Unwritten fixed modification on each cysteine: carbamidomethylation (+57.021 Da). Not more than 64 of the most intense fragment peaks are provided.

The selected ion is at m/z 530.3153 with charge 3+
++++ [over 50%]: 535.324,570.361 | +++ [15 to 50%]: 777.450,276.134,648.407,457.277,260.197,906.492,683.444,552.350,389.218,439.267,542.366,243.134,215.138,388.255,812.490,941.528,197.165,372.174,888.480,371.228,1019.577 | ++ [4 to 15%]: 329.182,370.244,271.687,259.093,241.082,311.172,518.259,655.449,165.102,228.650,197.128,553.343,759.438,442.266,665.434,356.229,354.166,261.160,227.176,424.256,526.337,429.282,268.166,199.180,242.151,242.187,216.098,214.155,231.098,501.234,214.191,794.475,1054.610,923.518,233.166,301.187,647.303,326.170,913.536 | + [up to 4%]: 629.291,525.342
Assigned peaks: 260.20 -> y2 +IK, 388.26 -> y3 +Q, 535.32 -> y4 +F, 268.17 -> y4++, 648.41 -> y5 +I, 777.45 -> y6 +E, 906.49 -> y7 +E, 1019.58 -> y8 +L, 242.19 -> b2 +KI, 356.23 -> b3 +N, 457.28 -> b4 +T, 570.36 -> b5 +I, 683.44 -> b6 +L, 812.49 -> b7 +E, 941.53 -> b8 +E, 1054.61 -> b9 +I, 370.24 -> y3-H2O, 371.23 -> y3-NH3, 759.44 -> y6-H2O, 888.48 -> y7-H2O, 439.27 -> b4-H2O, 552.35 -> b5-H2O, 665.43 -> b6-H2O, 794.48 -> b7-H2O, 923.52 -> b8-H2O, 214.19 -> a2, 429.28 -> a4, 542.37 -> a5, 655.45 -> a6, 913.54 -> a8, 197.13 -> internal TI-H2O, 199.18 -> internal IL-CO, 214.16 -> internal QI-CO, 215.14 -> internal TI, 216.10 -> internal NT, 227.18 -> internal IL, 231.10 -> internal EE-CO, 233.17 -> internal IF-CO, 241.08 -> internal EE-H2O, 242.15 -> internal QI, 243.13 -> internal LE, 259.09 -> internal EE, 261.16 -> internal IF, 276.13 -> internal FQ, 311.17 -> internal INT-H2O, 329.18 -> internal INT, 354.17 -> internal LEE-H2O, 372.17 -> internal LEE, 389.22 -> internal IFQ, 442.27 -> internal INTI, 518.26 -> internal EIFQ
Possible peptides:
- KINTILEEIFQIK - 0.99
Elemental formula: C74H125N17O21
Theoretical neutral mass: 1587.9236 Da
Precursor mass error: +0.3 ppm
Backbone bonds with an ion: 10 of 12
Protein: NAD-dependent epimerase/dehydratase domain-containing protein (EHI_098800, C4M882)
Observed mass: 1587.924 Da

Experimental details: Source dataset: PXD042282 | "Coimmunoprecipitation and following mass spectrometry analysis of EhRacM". The biological material was derived from Entamoeba histolytica HM-1:IMSS. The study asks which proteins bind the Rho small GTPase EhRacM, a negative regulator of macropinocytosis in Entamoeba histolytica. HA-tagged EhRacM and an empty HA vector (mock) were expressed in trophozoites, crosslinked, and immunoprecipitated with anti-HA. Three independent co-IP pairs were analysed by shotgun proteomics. Sample conditions: strain: HM-1:IMSS; material: trophozoites; genotype: empty vector (pEhEx-HA mock); treatment: DSP crosslinking; medium: BIS medium; extract: anti-HA co-immunoprecipitation eluate. The proteins were cleaved with trypsin. Instrument of acquisition: Orbitrap Fusion Lumos.